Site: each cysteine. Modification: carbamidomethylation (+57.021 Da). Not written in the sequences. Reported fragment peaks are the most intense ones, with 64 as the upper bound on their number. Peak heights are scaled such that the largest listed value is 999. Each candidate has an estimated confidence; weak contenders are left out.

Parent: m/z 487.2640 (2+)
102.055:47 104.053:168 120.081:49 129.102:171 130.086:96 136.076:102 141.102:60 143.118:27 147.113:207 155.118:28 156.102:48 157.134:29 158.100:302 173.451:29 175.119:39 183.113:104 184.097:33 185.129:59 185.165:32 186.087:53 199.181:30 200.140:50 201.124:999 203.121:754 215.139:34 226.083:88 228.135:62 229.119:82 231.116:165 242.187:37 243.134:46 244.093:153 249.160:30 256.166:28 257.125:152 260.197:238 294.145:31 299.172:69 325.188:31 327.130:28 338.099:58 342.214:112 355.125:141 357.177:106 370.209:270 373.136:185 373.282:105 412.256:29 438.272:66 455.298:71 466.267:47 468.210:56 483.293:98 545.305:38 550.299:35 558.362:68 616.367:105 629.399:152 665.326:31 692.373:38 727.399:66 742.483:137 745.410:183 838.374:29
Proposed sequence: DLENELLK, 50%; else DIENEIIK, 50%
Mass alone cannot separate the I and L versions.
Precursor neutral mass: 972.513 Da
Identified fragments, taking the likeliest candidate: [(102.06, "immonium E"), (129.10, "y(1)-H2O"), (130.09, "y(1)-NH3"), (147.11, "y(1)"), (201.12, "a(2)"), (229.12, "b(2)"), (242.19, "y(2)-H2O"), (260.20, "y(2)"), (355.13, "ENE-H2O internal"), (357.18, "LEN internal"), (373.14, "ENE internal"), (373.28, "y(3)"), (616.37, "y(5)"), (727.40, "y(6)-H2O"), (745.41, "y(6)")]

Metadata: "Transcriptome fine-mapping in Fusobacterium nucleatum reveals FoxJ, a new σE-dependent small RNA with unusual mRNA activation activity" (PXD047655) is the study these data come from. Species: Fusobacterium nucleatum subsp. nucleatum ATCC 23726. Recorded for this sample: strain: ATCC 23726; material: cells; genome: NZ_CP028109.1. Proteolysis was carried out with trypsin. The instrument was Orbitrap Fusion, and the fragmentation method was HCD.